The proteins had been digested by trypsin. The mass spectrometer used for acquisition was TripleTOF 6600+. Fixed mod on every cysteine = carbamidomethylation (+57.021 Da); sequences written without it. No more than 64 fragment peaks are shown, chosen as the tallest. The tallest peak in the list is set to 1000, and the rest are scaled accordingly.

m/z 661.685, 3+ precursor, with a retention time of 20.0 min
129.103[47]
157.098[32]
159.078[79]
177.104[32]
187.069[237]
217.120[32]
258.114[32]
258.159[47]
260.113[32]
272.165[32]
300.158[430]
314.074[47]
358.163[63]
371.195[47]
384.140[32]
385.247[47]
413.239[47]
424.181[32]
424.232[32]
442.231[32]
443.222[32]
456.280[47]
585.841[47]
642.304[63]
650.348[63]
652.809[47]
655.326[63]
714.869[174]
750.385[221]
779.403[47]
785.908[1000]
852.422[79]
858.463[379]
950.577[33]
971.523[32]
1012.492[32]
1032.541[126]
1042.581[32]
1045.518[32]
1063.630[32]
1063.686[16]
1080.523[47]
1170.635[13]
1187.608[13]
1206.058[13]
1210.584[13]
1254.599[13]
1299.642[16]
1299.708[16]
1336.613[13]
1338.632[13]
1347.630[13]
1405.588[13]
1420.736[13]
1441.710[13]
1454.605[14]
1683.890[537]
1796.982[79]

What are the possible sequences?
DALLAAEEQALPSKPQSSK
Confidence: 99%

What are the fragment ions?
785.908 y(15)++, 1683.890 y(16)+, 300.158 b(3)+, 858.463 y(8)+, 187.069 b(2)+, 750.385 y(14)++, 714.869 y(13)++, 159.078 a(2)+, 1796.982 y(17)+, 650.348 y(12)++, 129.103 y(1)-H2O+, 385.247 a(4)+, 413.239 b(4)+, 217.120 y(2)-NH3+, 272.165 a(3)+, 442.231 internal EQAL, 1012.492 b(10)+, 1042.581 y(10)+, 1299.708 y(12)+, 1170.635 y(11)+, 1420.736 b(14)-NH3+

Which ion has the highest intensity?
m/z 785.908, ion y(15)++, the last 15 residues (AAEEQALPSKPQSSK), charge 2+.

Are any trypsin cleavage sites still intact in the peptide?
Count: 0.

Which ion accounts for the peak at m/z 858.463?
The m/z 858.463 peak is y(8)+, meaning the last 8 residues (PSKPQSSK), charge 1+.